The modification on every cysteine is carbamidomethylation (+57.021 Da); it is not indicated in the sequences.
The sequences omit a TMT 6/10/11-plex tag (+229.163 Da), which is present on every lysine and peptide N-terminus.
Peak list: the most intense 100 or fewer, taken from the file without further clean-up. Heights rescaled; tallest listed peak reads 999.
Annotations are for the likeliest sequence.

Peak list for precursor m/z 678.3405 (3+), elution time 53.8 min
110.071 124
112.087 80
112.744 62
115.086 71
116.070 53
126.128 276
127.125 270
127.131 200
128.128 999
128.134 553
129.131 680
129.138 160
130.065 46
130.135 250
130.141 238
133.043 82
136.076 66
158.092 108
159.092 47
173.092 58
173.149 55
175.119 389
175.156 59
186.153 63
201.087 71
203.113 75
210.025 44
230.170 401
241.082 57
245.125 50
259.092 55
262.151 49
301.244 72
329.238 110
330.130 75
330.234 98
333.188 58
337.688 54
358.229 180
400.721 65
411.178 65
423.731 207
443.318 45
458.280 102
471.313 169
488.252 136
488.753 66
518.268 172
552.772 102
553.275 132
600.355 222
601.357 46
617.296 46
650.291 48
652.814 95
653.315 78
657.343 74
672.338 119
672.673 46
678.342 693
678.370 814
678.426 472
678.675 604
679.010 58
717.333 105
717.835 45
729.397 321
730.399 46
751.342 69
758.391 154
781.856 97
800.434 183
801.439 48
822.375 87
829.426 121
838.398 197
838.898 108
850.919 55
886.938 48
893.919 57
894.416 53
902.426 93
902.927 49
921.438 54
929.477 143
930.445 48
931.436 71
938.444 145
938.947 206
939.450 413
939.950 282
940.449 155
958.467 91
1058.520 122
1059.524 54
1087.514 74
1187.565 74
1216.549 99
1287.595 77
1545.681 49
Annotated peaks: 112.09 = imm(R-NH3), 126.13 = tag reporter, 127.13 = tag reporter, 127.13 = tag reporter, 128.13 = tag reporter, 128.13 = tag reporter, 129.13 = tag reporter, 129.14 = tag reporter, 130.14 = tag reporter, 130.14 = tag reporter, 158.09 = y1-NH3+, 173.09 = int(AT), 175.12 = y1+, 201.09 = int(EA), 230.17 = intact tag, 241.08 = int(EE-H2O), 245.13 = y2-NH3+, 259.09 = int(EE), 262.15 = y2+, 330.13 = int(EEA), 330.23 = a1+, 333.19 = y3+, 337.69 = y6++, 358.23 = b1+, 423.73 = y8++, 443.32 = a2+, 471.31 = b2+, 488.25 = y9++, 488.75 = y9++ isotope, 518.27 = y5+, 552.77 = y10++, 553.28 = y10++ isotope, 600.36 = b3+, 601.36 = b3+ isotope, 617.30 = y11++, 652.81 = y12++, 653.32 = y12++ isotope, 657.34 = y6-NH3+, 672.34 = precursor-H2O+++, 672.67 = precursor-H2O+++ isotope, 678.34 = precursor+++, 678.68 = precursor+++ isotope, 679.01 = precursor+++ 2nd isotope, 717.33 = y13++, 717.84 = y13++ isotope, 729.40 = b4+, 730.40 = b4+ isotope, 781.86 = y14++, 800.43 = b5+, 801.44 = b5+ isotope, 829.43 = y8-NH3+, 838.40 = y15++, 838.90 = y15++ isotope, 850.92 = b13++, 921.44 = b15-NH3++, 929.48 = b6+, 958.47 = y9-NH3+, 1058.52 = b7+, 1059.52 = b7+ isotope, 1087.51 = y10-NH3+, 1187.57 = b8+, 1216.55 = y11-NH3+, 1287.60 = y12-NH3+, 1545.68 = y14-NH3+
Candidate peptides:
- QLEEAEEEATRANASR	confident
Modified residues: only the fixed ones
Formula: C79[13C]4H138N25[15N]O33
Error: -1.3 ppm
Matched intensity: 70%
Bond coverage: 13 of 15
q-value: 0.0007
Protein's organism: Homo sapiens
Neutral mass: 2032.000 Da
Order not shown by the fragments: A9-T10, A12-N13

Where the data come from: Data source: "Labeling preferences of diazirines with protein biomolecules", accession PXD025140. The origin of the sample is Homo sapiens. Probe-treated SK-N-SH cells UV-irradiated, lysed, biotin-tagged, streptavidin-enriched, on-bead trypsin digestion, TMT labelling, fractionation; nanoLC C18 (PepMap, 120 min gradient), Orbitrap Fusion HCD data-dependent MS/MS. Experimental condition: strain: SK-N-SH; material: cells; extract: streptavidin enrichment of probe-labelled proteins, tryptic peptides; fraction: fraction 1. Protein digestion was performed with trypsin. Run on Orbitrap Fusion, fragmented with HCD.